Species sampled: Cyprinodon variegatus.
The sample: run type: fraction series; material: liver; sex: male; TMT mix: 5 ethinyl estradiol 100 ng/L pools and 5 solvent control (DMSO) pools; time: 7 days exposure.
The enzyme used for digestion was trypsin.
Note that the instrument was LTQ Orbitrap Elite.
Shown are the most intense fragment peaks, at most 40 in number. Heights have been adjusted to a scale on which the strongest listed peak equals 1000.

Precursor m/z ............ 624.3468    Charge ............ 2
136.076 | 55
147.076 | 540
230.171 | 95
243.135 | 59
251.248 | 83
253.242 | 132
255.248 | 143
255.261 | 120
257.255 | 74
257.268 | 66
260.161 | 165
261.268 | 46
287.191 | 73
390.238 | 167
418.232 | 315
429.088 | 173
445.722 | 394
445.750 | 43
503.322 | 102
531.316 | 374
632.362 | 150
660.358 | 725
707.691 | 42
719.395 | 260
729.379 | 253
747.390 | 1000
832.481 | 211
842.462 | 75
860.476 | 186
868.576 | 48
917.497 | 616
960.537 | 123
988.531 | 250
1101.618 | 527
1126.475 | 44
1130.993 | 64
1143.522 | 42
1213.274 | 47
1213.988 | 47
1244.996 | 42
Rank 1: (tmt)-GMLESIGALQ - 99%
Modified residues: a TMT 6/10/11-plex tag on the N-terminus | Molecular formula: C51[13C]4H95N12[15N]O17S | Intensity explained: 79% | Bonds covered: 9 of 9 | Source protein: Glutaredoxin-1 (A0A3Q2D8X5) | Organism: Cyprinodon variegatus
Fragment annotation: y1 (147.08), whole tag (230.17), y2-17 (243.14), y2 (260.16), b1 (287.19), a2 (390.24), b2 (418.23), a3 (503.32), b3 (531.32), a4 (632.36), b4 (660.36), a5 (719.40), b5-18 (729.38), b5 (747.39), a6 (832.48), b6-18 (842.46), b6 (860.48), b7 (917.50), a8 (960.54), b8 (988.53), b9 (1101.62)